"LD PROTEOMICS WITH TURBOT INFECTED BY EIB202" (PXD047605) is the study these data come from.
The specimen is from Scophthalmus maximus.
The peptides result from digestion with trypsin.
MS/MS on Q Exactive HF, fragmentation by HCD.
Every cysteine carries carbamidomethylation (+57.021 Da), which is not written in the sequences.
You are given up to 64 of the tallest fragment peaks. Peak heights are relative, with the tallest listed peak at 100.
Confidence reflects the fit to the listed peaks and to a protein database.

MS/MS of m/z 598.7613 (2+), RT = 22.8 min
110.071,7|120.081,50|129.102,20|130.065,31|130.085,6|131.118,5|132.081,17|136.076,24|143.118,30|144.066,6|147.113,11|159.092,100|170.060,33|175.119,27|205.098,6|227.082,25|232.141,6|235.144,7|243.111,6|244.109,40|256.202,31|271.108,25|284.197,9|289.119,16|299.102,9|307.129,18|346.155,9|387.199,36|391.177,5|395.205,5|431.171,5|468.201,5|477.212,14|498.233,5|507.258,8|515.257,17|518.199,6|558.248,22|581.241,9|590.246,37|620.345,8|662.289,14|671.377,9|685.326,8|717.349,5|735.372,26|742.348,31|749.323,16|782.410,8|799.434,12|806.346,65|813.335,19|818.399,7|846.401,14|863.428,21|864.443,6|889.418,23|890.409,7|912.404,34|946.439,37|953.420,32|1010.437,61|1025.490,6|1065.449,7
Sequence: WGFGSM[Oxidation]QPDR
Certainty: secure, 99%
Runners-up: none in contention
Mods: oxidation on M6
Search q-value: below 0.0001
Precursor neutral mass: 1195.508 Da
Order not shown by the fragments: P8-D9
Labelled peaks:
  175.12 y1
  387.20 y3
  515.26 y4
  662.29 y5
  749.32 y6
  806.35 y7
  953.42 y8
  477.21 y8 2+
  1010.44 y9
  244.11 b2
  391.18 b3
  498.23 y4-NH3
  685.33 y6-CH4SO
  742.35 y7-CH4SO
  889.42 y8-CH4SO
  468.20 y8-H2O 2+
  946.44 y9-CH4SO
  590.25 precursor-NH3 2+
  205.10 int. GF
  120.08 imm. F
  159.09 imm. W